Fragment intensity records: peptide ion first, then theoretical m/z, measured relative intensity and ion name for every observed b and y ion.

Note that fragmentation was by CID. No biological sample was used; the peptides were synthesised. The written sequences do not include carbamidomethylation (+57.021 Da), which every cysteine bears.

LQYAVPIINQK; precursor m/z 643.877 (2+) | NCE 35
```
	pic 712.435 / 10000 [y6]
	pic 575.319 / 5562 [b5]
	pic 1045.604 / 4934 [y9]
	pic 882.541 / 1619 [y8]
	pic 242.150 / 1602 [b2]
	pic 811.504 / 1460 [y7]
	pic 389.214 / 971 [y3]
	pic 898.540 / 878 [b8]
	pic 476.250 / 864 [b4]
	pic 405.213 / 772 [b3]
	pic 502.298 / 282 [y4]
	pic 785.456 / 223 [b7]
	pic 587.335 / 221 [y10^2+]
	pic 523.306 / 188 [y9^2+]
	pic 406.255 / 153 [y7^2+]
	pic 1012.583 / 140 [b9]
	pic 1140.641 / 108 [b10]
	pic 275.171 / 82 [y2]
	pic 356.721 / 56 [y6^2+]
	pic 672.372 / 36 [b6]
	pic 1173.663 / 5 [y10]
	pic 441.774 / 5 [y8^2+]
```

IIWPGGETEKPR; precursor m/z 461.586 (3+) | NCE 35
```
	pic 578.791 / 10000 [y10^2+]
	pic 227.175 / 3745 [b2]
	pic 413.255 / 1829 [b3]
	pic 635.333 / 1687 [y11^2+]
	pic 200.637 / 459 [y3^2+]
	pic 175.119 / 130 [y1]
	pic 400.267 / 84 [y3]
	pic 510.307 / 82 [b4]
	pic 408.714 / 82 [y7^2+]
	pic 315.682 / 81 [y5^2+]
	pic 272.172 / 42 [y2]
	pic 630.357 / 31 [y5]
	pic 873.442 / 29 [y8]
	pic 753.393 / 19 [b7]
	pic 567.329 / 16 [b5]
	pic 529.309 / 16 [y4]
	pic 624.350 / 11 [b6]
	pic 759.400 / 10 [y6]
	pic 816.421 / 8 [y7]
	pic 556.293 / 8 [b10^2+]
	pic 604.819 / 7 [b11^2+]
	pic 970.495 / 6 [y9]
	pic 265.158 / 6 [y4^2+]
	pic 136.589 / 6 [y2^2+]
	pic 983.483 / 5 [b9]
	pic 854.441 / 1 [b8]
```

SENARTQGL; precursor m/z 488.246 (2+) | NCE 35
```
	pic 759.411 / 10000 [y7]
	pic 787.369 / 6040 [b7]
	pic 189.123 / 4402 [y2]
	pic 217.082 / 4348 [b2]
	pic 422.699 / 2966 [b8^2+]
	pic 380.209 / 2859 [y7^2+]
	pic 558.263 / 2854 [b5]
	pic 574.331 / 2754 [y5]
	pic 645.368 / 2233 [y6]
	pic 418.230 / 1998 [y4]
	pic 394.188 / 1862 [b7^2+]
	pic 402.162 / 1494 [b4]
	pic 659.311 / 1321 [b6]
	pic 331.125 / 734 [b3]
	pic 844.391 / 718 [b8]
	pic 317.182 / 550 [y3]
	pic 444.730 / 368 [y8^2+]
	pic 330.159 / 65 [b6^2+]
	pic 888.453 / 33 [y8]
	pic 323.188 / 15 [y6^2+]
```

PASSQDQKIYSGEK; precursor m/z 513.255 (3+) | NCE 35
```
	pic 685.333 / 10000 [y12^2+]
	pic 720.852 / 4885 [y13^2+]
	pic 476.759 / 3313 [y8^2+]
	pic 586.247 / 3188 [b6]
	pic 696.326 / 2739 [b13^2+]
	pic 696.356 / 2739 [y6]
	pic 583.272 / 1484 [y5]
	pic 478.246 / 1164 [b9^2+]
	pic 471.220 / 958 [b5]
	pic 420.209 / 765 [y4]
	pic 169.097 / 562 [b2]
	pic 641.817 / 518 [y11^2+]
	pic 714.305 / 426 [b7]
	pic 598.301 / 376 [y10^2+]
	pic 842.400 / 363 [b8]
	pic 824.451 / 317 [y7]
	pic 603.293 / 262 [b11^2+]
	pic 952.510 / 235 [y8]
	pic 333.177 / 228 [y3]
	pic 256.129 / 221 [b3]
	pic 534.272 / 190 [y9^2+]
	pic 348.682 / 157 [y6^2+]
	pic 343.161 / 152 [b4]
	pic 631.804 / 123 [b12^2+]
	pic 276.155 / 96 [y2]
	pic 559.777 / 62 [b10^2+]
	pic 147.113 / 59 [y1]
	pic 292.140 / 47 [y5^2+]
	pic 1067.537 / 47 [y9]
	pic 955.484 / 43 [b9]
	pic 167.092 / 27 [y3^2+]
	pic 1118.548 / 16 [b10]
	pic 1195.595 / 13 [y10]
```

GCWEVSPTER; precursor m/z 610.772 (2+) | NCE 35
```
	pic 589.294 / 10000 [y5]
	pic 632.250 / 5166 [b5]
	pic 502.246 / 4758 [y8^2+]
	pic 502.262 / 4758 [y4]
	pic 688.362 / 2805 [y6]
	pic 1003.484 / 2507 [y8]
	pic 719.282 / 2070 [b6]
	pic 817.405 / 2037 [y7]
	pic 533.181 / 1792 [b4]
	pic 404.139 / 701 [b3]
	pic 218.059 / 496 [b2]
	pic 405.209 / 164 [y3]
	pic 1046.425 / 162 [b9]
	pic 582.261 / 135 [y9^2+]
	pic 304.162 / 65 [y2]
	pic 917.382 / 56 [b8]
	pic 816.334 / 48 [b7]
	pic 295.151 / 35 [y5^2+]
	pic 409.206 / 25 [y7^2+]
	pic 175.119 / 17 [y1]
```

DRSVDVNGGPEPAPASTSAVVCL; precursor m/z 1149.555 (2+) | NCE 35
```
	pic 1004.508 / 10000 [y10]
	pic 1294.602 / 8594 [b13]
	pic 954.458 / 7041 [b20^2+]
	pic 1126.512 / 6025 [b11]
	pic 1003.993 / 5938 [b21^2+]
	pic 1084.008 / 5024 [b22^2+]
	pic 1172.598 / 3840 [y12]
	pic 1075.545 / 3384 [y11]
	pic 900.417 / 2539 [b9]
	pic 672.331 / 2362 [b6]
	pic 904.924 / 2150 [b19^2+]
	pic 1462.692 / 2053 [b15]
	pic 786.374 / 1989 [b7]
	pic 1907.909 / 1779 [b20]
	pic 1808.841 / 1759 [b19]
	pic 843.396 / 1641 [b8]
	pic 1626.779 / 1508 [y17]
	pic 573.263 / 1497 [b5]
	pic 1398.693 / 1464 [y14]
	pic 1512.736 / 1429 [y16]
	pic 1650.772 / 1326 [b17]
	pic 1455.715 / 1263 [y15]
	pic 907.455 / 1249 [y9]
	pic 825.890 / 1014 [b17^2+]
	pic 561.307 / 903 [y5]
	pic 869.406 / 888 [b18^2+]
	pic 391.201 / 839 [y3]
	pic 1737.804 / 828 [b18]
	pic 775.366 / 740 [b16^2+]
	pic 997.470 / 740 [b10]
	pic 458.236 / 726 [b4]
	pic 1301.641 / 682 [y13]
	pic 836.418 / 660 [y8]
	pic 648.339 / 615 [y6]
	pic 749.386 / 604 [y7]
	pic 1549.724 / 519 [b16]
	pic 1391.655 / 489 [b14]
	pic 1725.848 / 478 [y18]
	pic 1223.565 / 464 [b12]
	pic 490.269 / 464 [y4]
	pic 1840.875 / 425 [y19]
	pic 647.805 / 368 [b13^2+]
	pic 696.331 / 312 [b14^2+]
	pic 612.286 / 238 [b12^2+]
	pic 359.167 / 151 [b3]
```

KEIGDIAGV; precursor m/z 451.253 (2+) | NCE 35
```
	pic 727.398 / 10000 [b7]
	pic 784.420 / 4900 [b8]
	pic 175.108 / 4219 [y2]
	pic 656.361 / 4058 [b6]
	pic 371.229 / 4006 [b3]
	pic 531.277 / 3008 [y6]
	pic 428.250 / 2930 [b4]
	pic 543.277 / 2450 [b5]
	pic 359.229 / 2091 [y4]
	pic 644.361 / 2079 [y7]
	pic 246.145 / 2003 [y3]
	pic 392.714 / 1211 [b8^2+]
	pic 364.203 / 565 [b7^2+]
	pic 258.145 / 395 [b2]
	pic 474.256 / 278 [y5]
	pic 773.404 / 60 [y8]
	pic 328.684 / 49 [b6^2+]
	pic 272.142 / 4 [b5^2+]
```

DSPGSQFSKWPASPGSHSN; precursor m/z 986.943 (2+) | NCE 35
```
	pic 929.429 / 10000 [y18^2+]
	pic 853.380 / 7246 [y9]
	pic 885.913 / 6382 [y17^2+]
	pic 1120.506 / 4880 [b10]
	pic 920.916 / 4805 [b18^2+]
	pic 598.258 / 4373 [y6]
	pic 877.400 / 3064 [b17^2+]
	pic 1039.459 / 2961 [y10]
	pic 1375.628 / 2786 [b13]
	pic 685.290 / 1797 [y7]
	pic 1288.596 / 1471 [b12]
	pic 1254.586 / 1128 [y12]
	pic 934.427 / 963 [b9]
	pic 837.387 / 783 [y16^2+]
	pic 1401.655 / 735 [y13]
	pic 1167.554 / 734 [y11]
	pic 719.299 / 608 [b7]
	pic 806.332 / 467 [b8]
	pic 808.871 / 457 [b16^2+]
	pic 808.876 / 457 [y15^2+]
	pic 756.327 / 433 [y8]
	pic 701.331 / 350 [y13^2+]
	pic 1616.734 / 350 [b16]
	pic 1616.745 / 350 [y15]
	pic 1217.559 / 272 [b11]
	pic 1529.702 / 256 [b15]
	pic 1529.713 / 256 [y14]
	pic 357.140 / 254 [b4]
	pic 357.152 / 254 [y3]
	pic 572.231 / 224 [b6]
	pic 501.205 / 206 [y5]
	pic 584.281 / 192 [y11^2+]
	pic 444.173 / 183 [b5]
	pic 444.184 / 183 [y4]
	pic 1472.680 / 136 [b14]
	pic 688.318 / 106 [b13^2+]
	pic 765.355 / 91 [b15^2+]
	pic 765.360 / 91 [y14^2+]
	pic 1673.767 / 84 [y16]
	pic 427.194 / 49 [y9^2+]
	pic 520.233 / 48 [y10^2+]
	pic 609.283 / 41 [b11^2+]
	pic 1753.793 / 29 [b17]
	pic 1770.819 / 19 [y17]
	pic 300.119 / 16 [b3]
```

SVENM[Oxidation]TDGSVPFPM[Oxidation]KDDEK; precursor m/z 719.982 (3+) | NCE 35
```
	pic 986.419 / 10000 [y17^2+]
	pic 921.898 / 4932 [y16^2+]
	pic 791.359 / 2622 [y14^2+]
	pic 561.760 / 2415 [y9^2+]
	pic 683.321 / 2006 [y12^2+]
	pic 740.835 / 1273 [y13^2+]
	pic 864.876 / 1206 [y15^2+]
	pic 941.895 / 902 [b17^2+]
	pic 577.229 / 555 [b5]
	pic 439.700 / 530 [y7^2+]
	pic 611.295 / 461 [y10^2+]
	pic 276.155 / 417 [y2]
	pic 793.303 / 289 [b7]
	pic 1122.514 / 283 [y9]
	pic 316.150 / 250 [b3]
	pic 1036.425 / 237 [b10]
	pic 654.811 / 218 [y11^2+]
	pic 878.392 / 213 [y7]
	pic 430.193 / 204 [b4]
	pic 850.325 / 190 [b8]
	pic 391.173 / 164 [y6^2+]
	pic 391.182 / 164 [y3]
	pic 634.304 / 153 [y5]
	pic 678.276 / 142 [b6]
	pic 937.357 / 133 [b9]
	pic 884.382 / 119 [b16^2+]
	pic 1280.546 / 100 [b12]
	pic 1365.635 / 97 [y12]
	pic 513.234 / 88 [y8^2+]
	pic 506.209 / 65 [y4]
	pic 1006.417 / 64 [b18^2+]
	pic 781.340 / 48 [y6]
	pic 1221.582 / 33 [y10]
	pic 1025.461 / 31 [y8]
	pic 1133.478 / 18 [b11]
```

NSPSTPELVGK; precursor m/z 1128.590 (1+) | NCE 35
```
	pic 927.515 / 10000 [y9]
	pic 642.382 / 7451 [y6]
	pic 925.463 / 4753 [b9]
	pic 982.484 / 2026 [b10]
	pic 1014.547 / 1617 [y10]
	pic 743.430 / 1140 [y7]
	pic 826.394 / 842 [b8]
	pic 416.287 / 720 [y4]
	pic 830.462 / 660 [y8]
	pic 713.310 / 525 [b7]
	pic 487.215 / 65 [b5]
```

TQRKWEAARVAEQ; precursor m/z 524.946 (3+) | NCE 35
```
	pic 713.881 / 10000 [b12^2+]
	pic 744.400 / 4866 [y7]
	pic 649.360 / 3281 [b11^2+]
	pic 673.363 / 2771 [y6]
	pic 873.442 / 1681 [y8]
	pic 514.310 / 1641 [b4]
	pic 672.363 / 1627 [y11^2+]
	pic 415.219 / 1144 [b6^2+]
	pic 613.841 / 912 [b10^2+]
	pic 602.326 / 811 [y5]
	pic 337.185 / 579 [y6^2+]
	pic 437.225 / 573 [y8^2+]
	pic 736.392 / 446 [y12^2+]
	pic 829.432 / 324 [b6]
	pic 1059.522 / 223 [y9]
	pic 530.265 / 223 [y9^2+]
	pic 347.156 / 118 [y3]
	pic 372.704 / 81 [y7^2+]
	pic 900.469 / 51 [b7]
	pic 257.658 / 42 [b4^2+]
	pic 350.698 / 41 [b5^2+]
	pic 971.506 / 31 [b8]
	pic 301.666 / 30 [y5^2+]
	pic 193.611 / 8 [b3^2+]
	pic 1187.617 / 8 [y10]
	pic 1127.607 / 1 [b9]
	pic 1226.675 / 1 [b10]
```

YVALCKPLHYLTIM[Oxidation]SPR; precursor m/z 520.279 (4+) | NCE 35
```
	pic 605.992 / 10000 [y15^3+]
	pic 730.392 / 3660 [b12^2+]
	pic 506.239 / 3025 [y4]
	pic 359.204 / 2435 [y3]
	pic 263.139 / 1986 [b2]
	pic 786.934 / 1344 [b13^2+]
	pic 573.970 / 1022 [b14^3+]
	pic 639.015 / 728 [y16^3+]
	pic 453.581 / 723 [b11^3+]
	pic 720.371 / 722 [y6]
	pic 487.264 / 619 [b12^3+]
	pic 253.623 / 526 [y4^2+]
	pic 582.313 / 493 [y14^3+]
	pic 498.763 / 340 [y8^2+]
	pic 672.361 / 323 [y11^2+]
	pic 619.323 / 303 [y5]
	pic 310.165 / 272 [y5^2+]
	pic 679.868 / 271 [b11^2+]
	pic 544.618 / 245 [y13^3+]
	pic 623.326 / 241 [b10^2+]
	pic 623.834 / 241 [y10^2+]
	pic 541.794 / 234 [b9^2+]
	pic 272.172 / 229 [y2]
	pic 334.176 / 226 [b3]
	pic 415.886 / 195 [b10^3+]
	pic 416.225 / 195 [y10^3+]
	pic 602.981 / 181 [b15^3+]
	pic 361.532 / 118 [b9^3+]
	pic 816.423 / 100 [y13^2+]
	pic 368.197 / 95 [b6^2+]
	pic 447.260 / 91 [b4]
	pic 416.723 / 85 [b7^2+]
	pic 417.231 / 85 [y7^2+]
	pic 833.455 / 79 [y7]
	pic 448.576 / 75 [y11^3+]
	pic 175.119 / 70 [y1]
	pic 180.106 / 55 [y3^2+]
	pic 735.386 / 42 [b6]
	pic 491.275 / 40 [y12^3+]
	pic 860.452 / 37 [b14^2+]
	pic 996.518 / 35 [y8]
	pic 736.408 / 35 [y12^2+]
	pic 903.968 / 19 [b15^2+]
	pic 945.523 / 18 [b8]
	pic 524.958 / 17 [b13^3+]
	pic 378.531 / 6 [y9^3+]
	pic 872.966 / 4 [y14^2+]
	pic 1358.729 / 4 [b11]
```